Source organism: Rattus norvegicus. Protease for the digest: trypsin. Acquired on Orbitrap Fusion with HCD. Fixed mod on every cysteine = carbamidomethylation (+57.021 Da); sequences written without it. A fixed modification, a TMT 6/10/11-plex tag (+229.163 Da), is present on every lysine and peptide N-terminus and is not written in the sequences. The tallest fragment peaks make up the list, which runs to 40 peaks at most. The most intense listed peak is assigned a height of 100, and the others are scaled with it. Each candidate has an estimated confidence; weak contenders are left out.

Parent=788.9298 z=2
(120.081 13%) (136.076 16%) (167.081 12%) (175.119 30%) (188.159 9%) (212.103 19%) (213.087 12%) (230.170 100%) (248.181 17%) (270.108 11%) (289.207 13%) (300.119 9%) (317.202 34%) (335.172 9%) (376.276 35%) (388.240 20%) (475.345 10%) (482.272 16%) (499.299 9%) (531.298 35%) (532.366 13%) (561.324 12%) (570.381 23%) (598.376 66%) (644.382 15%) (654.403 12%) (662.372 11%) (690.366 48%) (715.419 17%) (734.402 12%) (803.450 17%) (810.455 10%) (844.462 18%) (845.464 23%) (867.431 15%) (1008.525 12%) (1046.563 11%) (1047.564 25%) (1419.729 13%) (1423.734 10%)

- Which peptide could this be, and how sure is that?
  * SVDLAEYAPNLR [secure, 99%]

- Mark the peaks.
  Y immonium = 136.076, y1 = 175.119, intact tag = 230.170, a1 = 289.207, b1 = 317.202, y4-NH3 = 482.272, y4 = 499.299, b3 = 531.298, b4 = 644.382, b5 = 715.419, b6 = 844.462, y9 = 1046.563

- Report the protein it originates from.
  PPFIA binding protein 1 (Ppfibp1, A0A8I6ATF2), residues 830 to 841; the same sequence is also encoded elsewhere (other genes: 1).

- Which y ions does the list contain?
  y1, y4 and y9.

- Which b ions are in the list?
  b1, b3, b4, b5 and b6.

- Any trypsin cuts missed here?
  No missed sites.